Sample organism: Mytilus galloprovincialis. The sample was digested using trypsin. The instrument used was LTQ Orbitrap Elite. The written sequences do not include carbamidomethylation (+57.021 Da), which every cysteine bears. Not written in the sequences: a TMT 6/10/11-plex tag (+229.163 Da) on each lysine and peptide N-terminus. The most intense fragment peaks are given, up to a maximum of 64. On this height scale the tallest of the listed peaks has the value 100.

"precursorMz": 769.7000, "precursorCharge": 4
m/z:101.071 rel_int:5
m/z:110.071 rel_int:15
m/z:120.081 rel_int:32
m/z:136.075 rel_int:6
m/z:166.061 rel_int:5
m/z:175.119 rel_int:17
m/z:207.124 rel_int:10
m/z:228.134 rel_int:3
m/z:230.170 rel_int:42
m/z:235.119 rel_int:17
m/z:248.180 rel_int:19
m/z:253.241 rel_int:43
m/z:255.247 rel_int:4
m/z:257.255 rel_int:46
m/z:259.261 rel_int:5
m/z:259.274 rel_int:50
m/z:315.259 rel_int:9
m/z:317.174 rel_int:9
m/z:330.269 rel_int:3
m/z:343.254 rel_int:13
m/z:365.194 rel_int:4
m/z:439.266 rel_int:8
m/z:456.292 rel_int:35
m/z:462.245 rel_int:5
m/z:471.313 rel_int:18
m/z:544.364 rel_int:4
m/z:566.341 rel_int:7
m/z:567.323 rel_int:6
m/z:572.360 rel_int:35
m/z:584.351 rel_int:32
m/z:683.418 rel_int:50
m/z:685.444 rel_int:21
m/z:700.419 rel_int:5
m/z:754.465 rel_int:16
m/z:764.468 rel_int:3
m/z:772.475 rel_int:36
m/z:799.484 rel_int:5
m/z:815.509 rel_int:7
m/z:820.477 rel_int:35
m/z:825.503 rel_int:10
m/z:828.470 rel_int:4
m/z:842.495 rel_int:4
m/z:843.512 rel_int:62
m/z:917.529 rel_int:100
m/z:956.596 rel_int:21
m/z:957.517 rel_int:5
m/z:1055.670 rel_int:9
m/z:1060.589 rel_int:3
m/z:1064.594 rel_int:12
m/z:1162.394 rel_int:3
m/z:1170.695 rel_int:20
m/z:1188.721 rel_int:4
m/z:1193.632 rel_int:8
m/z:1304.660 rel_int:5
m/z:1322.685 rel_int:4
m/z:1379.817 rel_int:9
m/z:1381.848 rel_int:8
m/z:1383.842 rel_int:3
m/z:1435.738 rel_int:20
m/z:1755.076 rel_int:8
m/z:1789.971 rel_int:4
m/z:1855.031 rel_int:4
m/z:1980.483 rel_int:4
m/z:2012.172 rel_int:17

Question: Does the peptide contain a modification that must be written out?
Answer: None.

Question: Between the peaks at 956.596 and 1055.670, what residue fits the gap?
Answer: The match is valine (V): gap 99.074, residue mass 99.068.

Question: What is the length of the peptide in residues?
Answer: Number of residues: 23.

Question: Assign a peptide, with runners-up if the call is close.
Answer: LQTLSAIVDKLNQEFPHVQPALR
P(correct): 99%

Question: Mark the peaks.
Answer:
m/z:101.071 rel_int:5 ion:imm. Q
m/z:110.071 rel_int:15 ion:imm. H
m/z:120.081 rel_int:32 ion:imm. F
m/z:136.075 rel_int:6 ion:unassigned
m/z:166.061 rel_int:5 ion:unassigned
m/z:175.119 rel_int:17 ion:y1
m/z:207.124 rel_int:10 ion:int PH-CO
m/z:228.134 rel_int:3 ion:int LN
m/z:230.170 rel_int:42 ion:cleaved tag
m/z:235.119 rel_int:17 ion:int PH
m/z:248.180 rel_int:19 ion:unassigned
m/z:253.241 rel_int:43 ion:unassigned
m/z:255.247 rel_int:4 ion:unassigned
m/z:257.255 rel_int:46 ion:unassigned
m/z:259.261 rel_int:5 ion:unassigned
m/z:259.274 rel_int:50 ion:unassigned
m/z:315.259 rel_int:9 ion:a1
m/z:317.174 rel_int:9 ion:unassigned
m/z:330.269 rel_int:3 ion:unassigned
m/z:343.254 rel_int:13 ion:b1
m/z:365.194 rel_int:4 ion:int HVQ
m/z:439.266 rel_int:8 ion:y4-NH3
m/z:456.292 rel_int:35 ion:y4
m/z:462.245 rel_int:5 ion:int PHVQ
m/z:471.313 rel_int:18 ion:b2
m/z:544.364 rel_int:4 ion:a3
m/z:566.341 rel_int:7 ion:unassigned
m/z:567.323 rel_int:6 ion:y5-NH3
m/z:572.360 rel_int:35 ion:b3
m/z:584.351 rel_int:32 ion:y5
m/z:683.418 rel_int:50 ion:y6
m/z:685.444 rel_int:21 ion:b4
m/z:700.419 rel_int:5 ion:int DKLN
m/z:754.465 rel_int:16 ion:b5-H2O
m/z:764.468 rel_int:3 ion:unassigned
m/z:772.475 rel_int:36 ion:b5
m/z:799.484 rel_int:5 ion:unassigned
m/z:815.509 rel_int:7 ion:unassigned
m/z:820.477 rel_int:35 ion:y7
m/z:825.503 rel_int:10 ion:b6-H2O
m/z:828.470 rel_int:4 ion:unassigned
m/z:842.495 rel_int:4 ion:unassigned
m/z:843.512 rel_int:62 ion:b6
m/z:917.529 rel_int:100 ion:y8
m/z:956.596 rel_int:21 ion:b7
m/z:957.517 rel_int:5 ion:unassigned
m/z:1055.670 rel_int:9 ion:b8
m/z:1060.589 rel_int:3 ion:y16^2
m/z:1064.594 rel_int:12 ion:y9
m/z:1162.394 rel_int:3 ion:unassigned
m/z:1170.695 rel_int:20 ion:b9
m/z:1188.721 rel_int:4 ion:unassigned
m/z:1193.632 rel_int:8 ion:y10
m/z:1304.660 rel_int:5 ion:unassigned
m/z:1322.685 rel_int:4 ion:unassigned
m/z:1379.817 rel_int:9 ion:unassigned
m/z:1381.848 rel_int:8 ion:unassigned
m/z:1383.842 rel_int:3 ion:unassigned
m/z:1435.738 rel_int:20 ion:y12
m/z:1755.076 rel_int:8 ion:b12
m/z:1789.971 rel_int:4 ion:unassigned
m/z:1855.031 rel_int:4 ion:unassigned
m/z:1980.483 rel_int:4 ion:unassigned
m/z:2012.172 rel_int:17 ion:b14